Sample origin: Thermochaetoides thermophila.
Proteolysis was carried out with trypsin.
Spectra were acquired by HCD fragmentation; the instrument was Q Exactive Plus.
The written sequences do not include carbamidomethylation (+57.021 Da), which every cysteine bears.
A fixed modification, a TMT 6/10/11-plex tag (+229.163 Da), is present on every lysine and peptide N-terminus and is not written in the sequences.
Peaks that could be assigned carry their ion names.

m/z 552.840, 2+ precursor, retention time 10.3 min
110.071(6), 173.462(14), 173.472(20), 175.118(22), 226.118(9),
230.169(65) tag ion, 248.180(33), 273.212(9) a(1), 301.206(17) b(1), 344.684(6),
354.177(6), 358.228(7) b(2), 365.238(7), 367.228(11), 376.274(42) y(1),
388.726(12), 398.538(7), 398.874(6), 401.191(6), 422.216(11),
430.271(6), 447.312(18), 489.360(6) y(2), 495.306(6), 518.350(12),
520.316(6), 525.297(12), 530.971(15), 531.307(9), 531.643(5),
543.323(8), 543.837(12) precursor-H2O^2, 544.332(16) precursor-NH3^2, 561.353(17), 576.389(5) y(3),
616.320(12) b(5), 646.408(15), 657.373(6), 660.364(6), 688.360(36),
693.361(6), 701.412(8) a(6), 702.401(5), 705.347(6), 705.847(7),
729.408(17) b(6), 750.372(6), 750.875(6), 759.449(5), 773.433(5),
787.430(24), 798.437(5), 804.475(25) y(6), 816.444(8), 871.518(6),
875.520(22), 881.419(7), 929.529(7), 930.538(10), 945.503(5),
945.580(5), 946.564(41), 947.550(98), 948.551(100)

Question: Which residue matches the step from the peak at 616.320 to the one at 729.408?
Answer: The spacing comes out at 113.088. That corresponds to leucine or isoleucine (L/I), residue mass 113.084.

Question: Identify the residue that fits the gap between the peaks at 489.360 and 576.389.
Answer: They sit 87.029 apart, and that matches serine (S) (residue mass 87.032).

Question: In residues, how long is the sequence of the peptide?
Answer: A total of 7 residues.

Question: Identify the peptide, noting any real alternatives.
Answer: {"AGGNSIK": 0.99}
Likely interfering peptide: HSAYVPQQAAK, 3+, precursor 553.32. Ions: y(2) 447.312, y(3) 518.350, b(3) 525.297, y(4) 646.408, b(4) 688.360, b(5) 787.430, y(6) 871.518